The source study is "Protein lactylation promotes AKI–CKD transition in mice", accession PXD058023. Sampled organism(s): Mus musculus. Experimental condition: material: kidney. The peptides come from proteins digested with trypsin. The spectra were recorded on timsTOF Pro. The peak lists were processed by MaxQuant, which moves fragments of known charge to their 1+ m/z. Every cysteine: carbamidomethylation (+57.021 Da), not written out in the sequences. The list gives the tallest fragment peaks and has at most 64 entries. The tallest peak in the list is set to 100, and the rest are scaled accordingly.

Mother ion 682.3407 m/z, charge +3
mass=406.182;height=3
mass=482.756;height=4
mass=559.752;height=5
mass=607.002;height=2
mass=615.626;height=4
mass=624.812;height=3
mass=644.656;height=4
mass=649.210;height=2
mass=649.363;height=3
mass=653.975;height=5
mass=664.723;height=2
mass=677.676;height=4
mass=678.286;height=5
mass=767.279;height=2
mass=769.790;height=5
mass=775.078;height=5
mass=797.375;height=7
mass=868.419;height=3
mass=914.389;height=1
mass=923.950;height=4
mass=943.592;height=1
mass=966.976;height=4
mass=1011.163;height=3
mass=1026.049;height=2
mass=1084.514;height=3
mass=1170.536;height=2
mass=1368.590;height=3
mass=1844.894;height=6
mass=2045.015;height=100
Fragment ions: y16^3+ at 615.626; b11^2+ at 624.812; b5 at 649.363; y7 at 797.375; y8 at 868.419; y11 at 1170.536; y16 at 1844.894
First choice: LSPK(hib)HPESNTAGM(ox)DIFAK (confidence 0.35)